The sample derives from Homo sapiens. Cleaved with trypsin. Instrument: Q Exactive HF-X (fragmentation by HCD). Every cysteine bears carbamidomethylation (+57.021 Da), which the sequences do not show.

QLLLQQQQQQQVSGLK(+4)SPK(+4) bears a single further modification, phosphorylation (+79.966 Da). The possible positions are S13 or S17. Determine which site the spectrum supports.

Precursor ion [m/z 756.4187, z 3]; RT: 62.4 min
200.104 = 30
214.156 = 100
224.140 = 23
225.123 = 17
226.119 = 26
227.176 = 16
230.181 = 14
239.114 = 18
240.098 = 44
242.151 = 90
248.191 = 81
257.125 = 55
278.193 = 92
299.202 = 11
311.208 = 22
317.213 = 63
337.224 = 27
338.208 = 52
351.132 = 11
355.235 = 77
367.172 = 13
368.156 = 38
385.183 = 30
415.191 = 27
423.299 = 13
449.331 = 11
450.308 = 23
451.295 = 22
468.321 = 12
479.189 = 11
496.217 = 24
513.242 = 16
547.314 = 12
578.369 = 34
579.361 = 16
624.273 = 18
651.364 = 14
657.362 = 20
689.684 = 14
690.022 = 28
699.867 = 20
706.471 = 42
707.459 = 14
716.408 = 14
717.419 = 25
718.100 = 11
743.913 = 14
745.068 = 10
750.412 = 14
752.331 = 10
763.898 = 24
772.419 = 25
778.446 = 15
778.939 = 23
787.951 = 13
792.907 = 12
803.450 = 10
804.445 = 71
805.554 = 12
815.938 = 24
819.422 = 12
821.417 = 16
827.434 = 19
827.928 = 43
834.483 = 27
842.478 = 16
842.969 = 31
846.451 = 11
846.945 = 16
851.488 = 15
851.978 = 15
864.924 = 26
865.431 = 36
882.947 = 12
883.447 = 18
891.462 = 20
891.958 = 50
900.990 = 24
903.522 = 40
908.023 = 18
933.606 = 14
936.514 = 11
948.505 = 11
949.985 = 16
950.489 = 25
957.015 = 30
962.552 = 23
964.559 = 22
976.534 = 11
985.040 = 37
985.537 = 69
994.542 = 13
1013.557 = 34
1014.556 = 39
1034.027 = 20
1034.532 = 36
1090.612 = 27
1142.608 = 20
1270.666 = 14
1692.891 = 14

S17 bears the modification, and the peptide is QLLLQQQQQQQVSGLK(+4)S(ph)PK(+4). y3 at 415.191, y4 at 547.314 and y6 at 717.419 can be matched with the modification on S17, but not with it on S13.

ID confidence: very high, 99%
Interpreted peaks:
214.156	a2
224.140	b2-H2O
225.123	b2-NH3
227.176	internal LL
230.181	y2-H2O
242.151	b2
248.191	y2
257.125	internal QQ
317.213	y3-H3PO4
337.224	b3-H2O
338.208	b3-NH3
355.235	b3
385.183	internal QQQ
415.191	y3
449.331	y4-H3PO4
450.308	b4-H2O
451.295	b4-NH3
468.321	b4
513.242	internal QQQQ
547.314	y4
578.369	b5-H2O
579.361	b5-NH3
699.867	y12-NH3^2
706.471	y7-H3PO4
717.419	y6
750.412	precursor-H2O^3
763.898	y13-NH3^2
772.419	y13^2
804.445	y7
805.554	y8-H3PO4
827.434	y14-H2O^2
827.928	y14-NH3^2
834.483	b7-H2O
851.488	y15-H3PO4^2
891.462	y15-H2O^2
891.958	y15-NH3^2
903.522	y8
908.023	y16-H3PO4^2
933.606	y9-H3PO4
948.505	y16-NH3^2
957.015	y16^2
962.552	b8-H2O
964.559	y17-H3PO4^2
1013.557	y17^2
1014.556	y9-NH3
1090.612	b9-H2O
1142.608	y10-NH3
1270.666	y11-NH3